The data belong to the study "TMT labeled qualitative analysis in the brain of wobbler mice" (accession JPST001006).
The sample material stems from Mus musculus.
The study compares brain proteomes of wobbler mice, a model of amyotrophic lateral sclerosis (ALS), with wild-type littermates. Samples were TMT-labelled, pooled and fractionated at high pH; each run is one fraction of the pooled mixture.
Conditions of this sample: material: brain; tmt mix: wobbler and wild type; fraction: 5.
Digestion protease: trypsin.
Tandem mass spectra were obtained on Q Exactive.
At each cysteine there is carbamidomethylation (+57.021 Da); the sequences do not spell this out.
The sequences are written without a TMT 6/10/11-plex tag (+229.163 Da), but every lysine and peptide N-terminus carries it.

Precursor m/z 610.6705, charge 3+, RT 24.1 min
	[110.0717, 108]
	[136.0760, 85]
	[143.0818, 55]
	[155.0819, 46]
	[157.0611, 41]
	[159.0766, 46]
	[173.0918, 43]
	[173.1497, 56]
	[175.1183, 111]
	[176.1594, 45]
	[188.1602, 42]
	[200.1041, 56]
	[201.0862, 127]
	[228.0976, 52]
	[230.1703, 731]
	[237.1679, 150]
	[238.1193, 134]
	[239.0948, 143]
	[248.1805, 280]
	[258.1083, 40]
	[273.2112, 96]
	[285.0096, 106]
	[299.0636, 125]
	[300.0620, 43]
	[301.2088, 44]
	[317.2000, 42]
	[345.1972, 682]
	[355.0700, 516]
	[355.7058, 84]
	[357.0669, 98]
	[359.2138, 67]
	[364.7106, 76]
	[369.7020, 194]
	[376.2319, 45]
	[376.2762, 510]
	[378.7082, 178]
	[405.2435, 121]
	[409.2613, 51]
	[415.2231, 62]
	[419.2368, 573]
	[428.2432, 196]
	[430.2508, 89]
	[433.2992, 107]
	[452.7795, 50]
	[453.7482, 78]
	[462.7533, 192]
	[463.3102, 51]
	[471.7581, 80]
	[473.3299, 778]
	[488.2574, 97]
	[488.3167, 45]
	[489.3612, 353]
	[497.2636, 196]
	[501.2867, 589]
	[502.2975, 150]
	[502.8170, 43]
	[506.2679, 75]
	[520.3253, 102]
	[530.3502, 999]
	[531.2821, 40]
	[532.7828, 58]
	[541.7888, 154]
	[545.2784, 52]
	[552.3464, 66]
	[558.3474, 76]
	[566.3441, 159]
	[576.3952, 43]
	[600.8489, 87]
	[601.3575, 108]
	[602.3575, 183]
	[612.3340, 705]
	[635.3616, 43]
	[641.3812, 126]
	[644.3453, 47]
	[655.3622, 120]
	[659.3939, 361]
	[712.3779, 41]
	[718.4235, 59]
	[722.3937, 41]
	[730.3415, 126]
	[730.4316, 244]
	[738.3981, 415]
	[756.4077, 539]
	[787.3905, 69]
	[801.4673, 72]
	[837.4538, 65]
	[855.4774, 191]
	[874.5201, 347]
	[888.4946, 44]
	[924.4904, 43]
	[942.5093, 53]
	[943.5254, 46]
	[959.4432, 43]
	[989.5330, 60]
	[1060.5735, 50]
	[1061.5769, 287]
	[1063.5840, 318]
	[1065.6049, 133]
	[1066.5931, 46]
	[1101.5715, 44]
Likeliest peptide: AEAPGTVSSAAEGPK [0.99]
Mods: only the fixed ones
Calculated mass: 1828.9936 Da
Error: -2.2 ppm
Matched intensity: 38%
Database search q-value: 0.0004
From protein: NudC domain-containing protein 3 (Nudcd3, Q8R1N4)
Protein positions: 151-165
Protein's organism: Mus musculus
Order taken from the database: P4-G5
Fragment annotation: {"376.2762": "y1 +K", "473.3299": "y2 +P", "237.1679": "y2(2+)", "530.3502": "y3 +G", "659.3939": "y4 +E", "730.4316": "y5 +A", "801.4673": "y6 +A", "888.4946": "y7 +S", "301.2088": "b1 +A", "430.2508": "b2 +E", "501.2867": "b3 +A", "655.3622": "b5 +PG", "756.4077": "b6 +T", "855.4774": "b7 +V", "942.5093": "b8 +S", "641.3812": "y4-H2O", "738.3981": "b6-H2O", "273.2112": "a1", "258.1083": "int. AEG", "230.1703": "intact tag"}